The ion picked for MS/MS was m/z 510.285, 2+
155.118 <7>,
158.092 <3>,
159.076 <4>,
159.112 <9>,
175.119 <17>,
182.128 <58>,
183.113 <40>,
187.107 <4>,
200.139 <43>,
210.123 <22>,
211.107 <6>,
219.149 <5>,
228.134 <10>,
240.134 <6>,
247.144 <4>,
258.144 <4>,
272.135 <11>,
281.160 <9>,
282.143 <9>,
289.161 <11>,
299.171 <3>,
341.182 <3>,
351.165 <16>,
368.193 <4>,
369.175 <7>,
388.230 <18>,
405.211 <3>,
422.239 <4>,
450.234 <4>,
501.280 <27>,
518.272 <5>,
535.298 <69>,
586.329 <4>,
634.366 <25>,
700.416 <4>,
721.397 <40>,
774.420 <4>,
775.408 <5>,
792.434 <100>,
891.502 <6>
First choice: QVASVFVNR
How sure: high, 99%
PTMs: none
Molecular formula: C45H74N14O13
Intensity explained: 78%
Species: Ruegeria pomeroyi
Observed mass: 1018.555 Da
Residues the ladder does not order: none
Peaks accounted for:
155.118 <7> ?,
158.092 <3> y1-NH3,
159.076 <4> internal AS,
159.112 <9> internal SV-CO,
175.119 <17> y1,
182.128 <58> ?,
183.113 <40> ?,
187.107 <4> internal SV,
200.139 <43> a2,
210.123 <22> b2-H2O,
211.107 <6> b2-NH3,
219.149 <5> internal VF-CO,
228.134 <10> b2,
240.134 <6> internal VAS-H2O,
247.144 <4> internal VF,
258.144 <4> internal VAS,
272.135 <11> y2-NH3,
281.160 <9> b3-H2O,
282.143 <9> b3-NH3,
289.161 <11> y2,
299.171 <3> b3,
341.182 <3> ?,
351.165 <16> ?,
368.193 <4> b4-H2O,
369.175 <7> b4-NH3,
388.230 <18> y3,
405.211 <3> internal ASVF,
422.239 <4> ?,
450.234 <4> ?,
501.280 <27> precursor-H2O++,
518.272 <5> y4-NH3,
535.298 <69> y4,
586.329 <4> ?,
634.366 <25> y5,
700.416 <4> ?,
721.397 <40> y6,
774.420 <4> y7-H2O,
775.408 <5> y7-NH3,
792.434 <100> y7,
891.502 <6> y8

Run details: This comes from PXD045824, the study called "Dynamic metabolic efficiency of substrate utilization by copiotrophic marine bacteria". Organisms in this study: Alteromonas macleodii and Ruegeria pomeroyi DSS-3. enzyme=trypsin. The mass spectrometer used for acquisition was Orbitrap Fusion.